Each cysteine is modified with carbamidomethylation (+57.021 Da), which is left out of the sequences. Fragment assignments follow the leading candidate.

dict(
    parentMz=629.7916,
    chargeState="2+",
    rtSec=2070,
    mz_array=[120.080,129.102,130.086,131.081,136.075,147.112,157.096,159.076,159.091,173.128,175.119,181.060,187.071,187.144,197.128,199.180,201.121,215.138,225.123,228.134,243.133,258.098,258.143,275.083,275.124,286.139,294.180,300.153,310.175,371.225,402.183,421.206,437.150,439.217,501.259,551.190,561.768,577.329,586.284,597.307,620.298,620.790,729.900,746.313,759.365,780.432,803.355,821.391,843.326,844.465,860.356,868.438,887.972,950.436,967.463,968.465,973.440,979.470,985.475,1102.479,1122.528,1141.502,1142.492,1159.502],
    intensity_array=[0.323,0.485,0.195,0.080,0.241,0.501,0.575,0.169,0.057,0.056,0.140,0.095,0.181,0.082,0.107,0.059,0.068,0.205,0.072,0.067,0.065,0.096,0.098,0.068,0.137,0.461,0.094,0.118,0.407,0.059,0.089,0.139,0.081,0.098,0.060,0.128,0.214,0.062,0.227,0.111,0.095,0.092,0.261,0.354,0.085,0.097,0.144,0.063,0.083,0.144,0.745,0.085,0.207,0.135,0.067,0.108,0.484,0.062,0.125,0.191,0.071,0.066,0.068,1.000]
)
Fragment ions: 147.112 (y(1) +K); 310.175 (y(2) +Y); 439.217 (y(3) +E); 586.284 (y(4) +F); 746.313 (y(5) +C); 860.356 (y(6) +N); 973.440 (y(7) +L); 1102.479 (y(8) +E); 1159.502 (y(9) +G); 157.096 (b(2) +VG); 286.139 (b(3) +E); 130.086 (y(1)-NH3); 421.206 (y(3)-H2O); 843.326 (y(6)-NH3); 1141.502 (y(9)-H2O); 129.102 (a(2)); 258.143 (a(3)); 159.076 (internal GE-CO); 187.071 (internal GE); 215.138 (internal EL-CO); 225.123 (internal EL-H2O); 228.134 (internal LN); 243.133 (internal EL); 300.153 (internal GEL); 437.150 (internal CFE); 551.190 (internal NCFE); 120.080 (Imm-F); 136.075 (Imm-Y)
Ranked matches:
1. VGELNCFEYK	0.99
Mods: only the fixed ones; Molecular formula: C56H83N13O18S; Calculated monoisotopic mass: 1257.5700 Da; Matched intensity: 68%; Bonds covered: 9 of 9; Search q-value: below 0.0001; Source protein: Condensin complex subunit dpy-26 (dpy-26, G5EGE9); Position in protein: 67-76; Organism: Caenorhabditis elegans; Residues whose order the peaks leave open: none

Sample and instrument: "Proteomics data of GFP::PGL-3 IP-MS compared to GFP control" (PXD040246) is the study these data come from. Source organism: Caenorhabditis elegans. Recorded for this sample: material: embryos; treatment: heat stress (26 °C); extract: GFP-Trap immunoprecipitation. Digestion was done with trypsin. The spectra come from Orbitrap Exploris 480, and fragmentation was by HCD.